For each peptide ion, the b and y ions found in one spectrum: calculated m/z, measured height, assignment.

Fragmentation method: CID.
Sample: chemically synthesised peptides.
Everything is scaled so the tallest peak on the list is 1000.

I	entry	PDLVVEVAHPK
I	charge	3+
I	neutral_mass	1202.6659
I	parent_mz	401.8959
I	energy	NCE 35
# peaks
147.113=20[y1] 191.116=20[y3^2]
213.087=160[b2] 226.634=120[y4^2]
244.166=370[y2] 276.169=500[y5^2]
326.171=260[b3] 340.690=110[y6^2]
381.224=180[y3] 390.224=230[y7^2]
425.239=780[b4] 439.758=110[y8^2]
452.262=1000[y4] 480.761=430[b9^2]
496.300=350[y9^2] 524.308=630[b5]
529.287=20[b10^2] 551.330=870[y5]
553.814=220[y10^2] 653.350=650[b6]
680.373=400[y6] 752.419=70[b7]
779.441=60[y7] 823.456=50[b8]
$$$$

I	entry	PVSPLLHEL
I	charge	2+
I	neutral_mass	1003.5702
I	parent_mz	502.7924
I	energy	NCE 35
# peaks
197.128=230[b2] 261.145=10[y2]
284.160=190[b3] 361.216=30[y6^2]
372.724=90[b7^2] 381.213=20[b4]
398.203=120[y3] 404.732=40[y7^2]
437.245=360[b8^2] 454.266=20[y8^2]
494.297=250[b5] 511.287=30[y4]
607.381=100[b6] 624.372=20[y5]
721.424=420[y6] 744.440=90[b7]
808.456=1000[y7] 907.525=60[y8]
$$$$

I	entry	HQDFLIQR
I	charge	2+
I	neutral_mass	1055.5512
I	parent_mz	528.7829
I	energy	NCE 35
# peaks
175.119=53[y1] 266.125=242[b2]
303.178=84[y2] 381.152=137[b3]
416.262=105[y3] 460.253=95[y7^2]
641.304=74[b5] 676.414=379[y5]
754.388=74[b6] 791.441=1000[y6]
882.447=53[b7] 919.500=653[y7]
$$$$

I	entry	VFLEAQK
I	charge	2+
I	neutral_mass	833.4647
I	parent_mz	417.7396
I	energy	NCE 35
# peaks
247.144=360[b2] 346.208=30[y3]
360.228=40[b3] 368.205=20[y6^2]
475.251=110[y4] 489.271=20[b4]
588.335=1000[y5] 688.366=20[b6]
735.404=90[y6]
$$$$

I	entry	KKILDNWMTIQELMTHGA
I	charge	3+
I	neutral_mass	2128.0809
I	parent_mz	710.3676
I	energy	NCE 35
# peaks
242.186=20[b4^2] 257.197=10[b2]
258.615=20[y5^2] 284.135=140[y3]
299.700=10[b5^2] 315.157=10[y6^2]
356.721=20[b6^2] 370.281=60[b3]
385.183=180[y4] 443.708=100[y8^2]
449.761=50[b7^2] 483.365=120[b4]
500.250=100[y9^2] 515.281=160[b8^2]
516.224=670[y5] 550.774=70[y10^2]
565.805=160[b9^2] 598.392=180[b5]
616.294=60[y11^2] 622.347=830[b10^2]
629.308=520[y6] 686.376=660[b11^2]
750.898=620[b12^2] 758.350=630[y7]
766.355=40[y13^2] 807.440=1000[b13^2]
823.869=30[y14^2] 872.960=540[b14^2]
880.411=20[y15^2] 886.409=720[y8]
898.515=100[b7] 923.484=250[b15^2]
936.953=40[y16^2] 992.013=240[b16^2]
999.493=220[y9] 1001.000=160[y17^2]
1020.524=40[b17^2] 1029.555=180[b8]
1100.541=280[y10] 1130.603=100[b9]
1231.581=40[y11] 1243.687=90[b10]
$$$$